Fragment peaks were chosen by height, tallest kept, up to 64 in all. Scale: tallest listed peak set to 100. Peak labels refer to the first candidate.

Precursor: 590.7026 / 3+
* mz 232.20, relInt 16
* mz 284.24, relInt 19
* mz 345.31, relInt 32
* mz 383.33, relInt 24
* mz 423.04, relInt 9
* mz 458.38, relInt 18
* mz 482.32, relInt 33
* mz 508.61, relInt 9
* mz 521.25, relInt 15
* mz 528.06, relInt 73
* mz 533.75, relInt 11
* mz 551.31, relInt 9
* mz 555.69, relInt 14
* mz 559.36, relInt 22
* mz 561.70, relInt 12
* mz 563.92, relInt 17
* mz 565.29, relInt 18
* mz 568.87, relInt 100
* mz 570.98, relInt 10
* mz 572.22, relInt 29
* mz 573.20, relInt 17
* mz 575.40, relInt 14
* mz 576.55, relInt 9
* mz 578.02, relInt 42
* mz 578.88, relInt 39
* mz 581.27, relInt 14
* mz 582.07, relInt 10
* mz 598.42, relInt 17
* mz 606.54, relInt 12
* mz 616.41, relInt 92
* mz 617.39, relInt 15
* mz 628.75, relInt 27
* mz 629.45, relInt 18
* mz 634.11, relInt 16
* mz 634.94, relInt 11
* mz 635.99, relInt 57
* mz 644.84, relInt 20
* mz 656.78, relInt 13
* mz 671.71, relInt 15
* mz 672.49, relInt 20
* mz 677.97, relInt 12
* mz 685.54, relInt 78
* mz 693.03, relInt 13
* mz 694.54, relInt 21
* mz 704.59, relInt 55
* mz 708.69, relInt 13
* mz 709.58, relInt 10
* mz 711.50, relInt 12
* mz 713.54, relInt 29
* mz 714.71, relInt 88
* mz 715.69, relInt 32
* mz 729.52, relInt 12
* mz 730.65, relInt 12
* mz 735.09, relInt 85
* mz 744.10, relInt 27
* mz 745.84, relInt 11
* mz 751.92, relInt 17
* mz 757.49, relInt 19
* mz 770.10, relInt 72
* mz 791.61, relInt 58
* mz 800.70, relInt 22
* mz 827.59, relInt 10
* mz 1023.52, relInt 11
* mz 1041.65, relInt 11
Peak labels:
  232.20 y2 +GR
  345.31 y3 +L
  458.38 y4 +I
  559.36 y5 +T
  616.41 y6 +G
  729.52 y7 +L
  644.84 y12²⁺
  694.54 y13²⁺ +V
  744.10 y14²⁺ +V
  800.70 y15²⁺ +I
  284.24 b3 +VAI
  383.33 b4 +V
  482.32 b5 +V
  1041.65 b10
  578.02 b11²⁺ +L
  606.54 b12²⁺ +G
  713.54 b14²⁺ +TI
  770.10 b15²⁺ +L
  598.42 y6-H2O
  711.50 y7-H2O
  568.87 b11-H2O²⁺
  704.59 b14-H2O²⁺
  617.39 y6 iso1
Possible identities:
1. VAIVVTPFLTLGTILGR: 99%
Modified residues: none
Chemical formula: C84H144N20O21
Theoretical neutral mass: 1769.0815 Da
Mass error: +2.5 ppm
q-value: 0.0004
Observed mass: 1769.086 Da

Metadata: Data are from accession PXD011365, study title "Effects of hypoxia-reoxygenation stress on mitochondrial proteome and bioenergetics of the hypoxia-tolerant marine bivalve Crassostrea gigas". This sample is of Magallana gigas origin. Recorded for this sample: material: gill mitochondria; extract: phosphoprotein-enriched mitochondrial proteins. The digesting enzyme was trypsin. Fragment ions were generated by CID. The fragment scans are low resolution (about ±0.5 m/z).